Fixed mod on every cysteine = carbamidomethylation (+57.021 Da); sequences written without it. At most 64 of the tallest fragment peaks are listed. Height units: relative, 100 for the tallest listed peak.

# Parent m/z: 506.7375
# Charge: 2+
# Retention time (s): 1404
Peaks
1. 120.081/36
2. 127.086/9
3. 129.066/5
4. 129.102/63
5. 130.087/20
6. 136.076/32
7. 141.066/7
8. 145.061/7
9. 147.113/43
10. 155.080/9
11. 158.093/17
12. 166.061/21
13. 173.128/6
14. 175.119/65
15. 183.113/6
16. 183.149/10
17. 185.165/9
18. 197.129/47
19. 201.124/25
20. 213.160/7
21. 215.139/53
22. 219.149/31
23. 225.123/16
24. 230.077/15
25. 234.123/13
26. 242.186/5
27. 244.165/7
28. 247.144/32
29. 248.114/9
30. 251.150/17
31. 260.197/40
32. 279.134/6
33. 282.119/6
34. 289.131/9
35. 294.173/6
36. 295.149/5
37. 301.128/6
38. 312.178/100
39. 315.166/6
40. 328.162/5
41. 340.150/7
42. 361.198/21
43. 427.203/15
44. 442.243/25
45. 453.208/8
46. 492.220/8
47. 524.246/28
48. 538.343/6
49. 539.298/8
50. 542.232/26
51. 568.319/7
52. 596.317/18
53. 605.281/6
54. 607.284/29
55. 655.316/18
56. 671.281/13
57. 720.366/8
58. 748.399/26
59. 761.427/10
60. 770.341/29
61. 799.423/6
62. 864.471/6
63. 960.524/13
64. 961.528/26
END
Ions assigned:
mz,ion
158.093,y1-NH3
175.119,y1
215.139,a2
225.123,b2-H2O
295.149,y2-NH3
312.178,y2
328.162,y5 2+
340.150,b3-H2O
427.203,y3
542.232,y4
655.316,y5
770.341,y6
ID: ELDLDDHR (confident)
Modified residues: none | Molecular formula: C41H65N13O17 | Explained intensity: 30% | Bonds covered: 6 of 7 | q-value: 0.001 | Organism: Mus musculus | Order taken from the database: E1-L2
Probable co-eluting peptide: GGDLM(+15.99)AYDR (2+), giving b3 230.077, y3 453.208, y4 524.246, y5 671.281

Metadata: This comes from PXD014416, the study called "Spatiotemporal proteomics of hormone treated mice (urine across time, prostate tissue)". Organism: Mus musculus. A mouse model of hormone-induced urinary dysfunction (bladder outlet obstruction) was studied by label-free proteomics. Urine was collected from the same mice before and after 2, 4 and 8 weeks of hormone pellet treatment, and prostate tissue from treated and untreated mice was collected after 8 weeks. Conditions of this sample: material: prostate; treatment: untreated; time: 8 weeks. The proteins were cleaved with trypsin. Fragmentation: HCD; instrument: Q Exactive.